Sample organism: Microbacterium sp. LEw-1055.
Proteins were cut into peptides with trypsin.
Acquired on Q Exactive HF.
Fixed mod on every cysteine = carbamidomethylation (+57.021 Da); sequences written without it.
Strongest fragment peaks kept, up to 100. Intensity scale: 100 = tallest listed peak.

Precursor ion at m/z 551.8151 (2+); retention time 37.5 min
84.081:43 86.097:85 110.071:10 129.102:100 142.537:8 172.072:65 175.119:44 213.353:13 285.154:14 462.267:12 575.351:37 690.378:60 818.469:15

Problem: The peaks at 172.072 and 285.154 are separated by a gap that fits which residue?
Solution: The observed gap, 113.082, agrees with the residue mass of leucine or isoleucine (L/I), 113.084.

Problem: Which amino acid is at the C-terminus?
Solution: That is arginine (R).

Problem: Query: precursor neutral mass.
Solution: Computed: 1101.616 Da. Method: (m/z − 1.00728) × 2.

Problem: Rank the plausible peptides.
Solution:
* NGLKDLSISR, 99%

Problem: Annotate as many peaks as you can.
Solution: 175.119 -> y1; 462.267 -> y4; 575.351 -> y5; 690.378 -> y6; 818.469 -> y7; 172.072 -> b2; 285.154 -> b3; 84.081 -> imm. K-NH3; 86.097 -> imm. L/I